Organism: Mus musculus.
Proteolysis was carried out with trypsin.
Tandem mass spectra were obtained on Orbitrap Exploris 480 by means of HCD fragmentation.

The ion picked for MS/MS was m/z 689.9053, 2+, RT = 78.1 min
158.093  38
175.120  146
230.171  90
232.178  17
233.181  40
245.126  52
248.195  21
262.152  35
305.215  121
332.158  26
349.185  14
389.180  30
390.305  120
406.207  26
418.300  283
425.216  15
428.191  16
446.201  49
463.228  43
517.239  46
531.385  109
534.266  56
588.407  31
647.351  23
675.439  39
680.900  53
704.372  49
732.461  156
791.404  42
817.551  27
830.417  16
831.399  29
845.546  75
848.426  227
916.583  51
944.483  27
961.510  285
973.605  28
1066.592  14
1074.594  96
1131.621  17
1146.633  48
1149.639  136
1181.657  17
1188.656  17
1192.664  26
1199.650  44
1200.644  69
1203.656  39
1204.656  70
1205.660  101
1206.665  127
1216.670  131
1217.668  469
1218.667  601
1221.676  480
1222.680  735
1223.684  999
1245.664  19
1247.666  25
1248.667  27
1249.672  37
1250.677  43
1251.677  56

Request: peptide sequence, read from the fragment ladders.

The precursor sits at m/z 689.9053 with charge 2+, so the neutral mass is 1377.796 Da.

Here is the y series, read from the C-terminus and starting from water plus a proton (19.018):
y1 175.120: +156.102 = R
y2 262.152: +87.032 = S
y3 349.185: +87.033 = S
y4 406.207: +57.022 = G
y5 463.228: +57.021 = G
y6 534.266: +71.038 = A
y7 647.351: +113.085 = L/I
y8 704.372: +57.021 = G
y9 791.404: +87.032 = S
y10 848.426: +57.022 = G
y11 961.510: +113.084 = L/I
The whole peptide (MH+) lies 417.29 above the last y ion, matching L/I with the terminal +304.21

b series | from N-terminus | start H+ (1.007):
b1 418.300: +417.293 = L/I with the terminal +304.21
b2 531.385: +113.085 = L/I
b3 588.407: +57.022 = G
b4 675.439: +87.032 = S
b5 732.461: +57.022 = G
b6 845.546: +113.085 = L/I
b7 916.583: +71.037 = A
b8 973.605: +57.022 = G

The matching sequence is (tmtpro)-LLGSGLAGGSSR, which has a calculated mass of 1377.790 Da. Caveat: nothing in these steps tells L from I.

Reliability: 0.99
Peak annotations:
175.120 → y1+
262.152 → y2+
349.185 → y3+
406.207 → y4+
463.228 → y5+
534.266 → y6+
647.351 → y7+
704.372 → y8+
791.404 → y9+
848.426 → y10+
961.510 → y11+
418.300 → b1+
531.385 → b2+
588.407 → b3+
675.439 → b4+
732.461 → b5+
845.546 → b6+
916.583 → b7+
973.605 → b8+
158.093 → y1-NH3+
245.126 → y2-NH3+
332.158 → y3-NH3+
389.180 → y4-NH3+
446.201 → y5-NH3+
517.239 → y6-NH3+
830.417 → y10-H2O+
831.399 → y10-NH3+
944.483 → y11-NH3+
390.305 → a1+
817.551 → a6+
680.900 → precursor-H2O++
305.215 → cleaved tag